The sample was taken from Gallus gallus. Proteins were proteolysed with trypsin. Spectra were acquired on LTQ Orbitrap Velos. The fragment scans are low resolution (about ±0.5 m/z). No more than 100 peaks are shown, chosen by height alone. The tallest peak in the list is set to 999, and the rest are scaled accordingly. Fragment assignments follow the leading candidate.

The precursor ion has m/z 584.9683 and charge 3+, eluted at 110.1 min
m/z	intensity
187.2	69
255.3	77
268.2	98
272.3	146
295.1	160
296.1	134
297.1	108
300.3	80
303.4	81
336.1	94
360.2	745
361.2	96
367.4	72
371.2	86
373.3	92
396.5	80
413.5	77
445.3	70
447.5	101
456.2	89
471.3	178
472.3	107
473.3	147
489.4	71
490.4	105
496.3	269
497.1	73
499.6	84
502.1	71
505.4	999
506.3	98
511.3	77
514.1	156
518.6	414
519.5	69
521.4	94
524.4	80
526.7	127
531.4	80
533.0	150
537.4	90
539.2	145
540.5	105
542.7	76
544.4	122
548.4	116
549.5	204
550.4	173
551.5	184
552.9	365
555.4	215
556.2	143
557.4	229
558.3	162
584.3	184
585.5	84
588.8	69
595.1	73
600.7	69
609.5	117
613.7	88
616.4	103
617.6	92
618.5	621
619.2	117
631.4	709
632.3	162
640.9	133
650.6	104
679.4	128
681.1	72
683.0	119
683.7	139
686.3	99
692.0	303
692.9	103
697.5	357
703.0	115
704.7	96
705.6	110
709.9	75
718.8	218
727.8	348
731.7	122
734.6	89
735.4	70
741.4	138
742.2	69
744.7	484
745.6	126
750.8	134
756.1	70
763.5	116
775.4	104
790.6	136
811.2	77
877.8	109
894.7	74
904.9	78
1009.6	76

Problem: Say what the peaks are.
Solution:
  303.4 y2
  360.2 y3
  473.3 y4
  894.7 y8
  1009.6 y9
  505.4 y9++
  618.5 y11++
  692.0 y12++
  727.8 y13++
  187.2 b2
  300.3 b3
  371.2 b4
  631.4 b6
  640.9 b12++
  697.5 b13++
  552.9 y10-H2O++
  361.2 y3 13C
  632.3 b6 13C

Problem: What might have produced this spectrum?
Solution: ADIAFLIDGSYNIGQR (99%)

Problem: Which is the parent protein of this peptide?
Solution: Cochlin (COCH, O42163), residues 161 to 176.

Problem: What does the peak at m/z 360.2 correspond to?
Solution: The ion at m/z 360.2 is y3, corresponding to the last 3 residues (GQR), charge 1+.

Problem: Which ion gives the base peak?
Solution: The peak at m/z 505.4 belongs to y9++, i.e. the last 9 residues (DGSYNIGQR), charge 2+.

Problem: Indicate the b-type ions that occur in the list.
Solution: b2, b3, b4, b6, b12 and b13.